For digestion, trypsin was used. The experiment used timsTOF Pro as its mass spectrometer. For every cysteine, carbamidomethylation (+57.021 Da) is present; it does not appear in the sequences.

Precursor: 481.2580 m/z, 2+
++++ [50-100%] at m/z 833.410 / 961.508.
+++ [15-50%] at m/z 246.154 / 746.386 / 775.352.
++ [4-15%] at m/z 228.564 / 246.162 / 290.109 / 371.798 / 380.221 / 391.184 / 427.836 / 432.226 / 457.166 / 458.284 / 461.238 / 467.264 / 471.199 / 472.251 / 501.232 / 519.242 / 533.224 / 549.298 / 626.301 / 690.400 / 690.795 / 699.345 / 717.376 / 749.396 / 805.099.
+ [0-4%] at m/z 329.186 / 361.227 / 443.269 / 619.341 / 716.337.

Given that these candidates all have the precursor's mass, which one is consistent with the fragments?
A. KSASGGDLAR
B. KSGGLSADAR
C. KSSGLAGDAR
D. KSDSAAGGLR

Option B. Matched ions (b and y): 3 for A, 6 for B, 3 for C and 2 for D.

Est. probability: 99%
Annotation:
961.508,precursor
833.410,y9
746.386,y8
246.154,y2
501.232,y5-H2O
472.251,precursor-H2O²⁺
519.242,y5
432.226,y4
329.186,internal GLSA
443.269,b5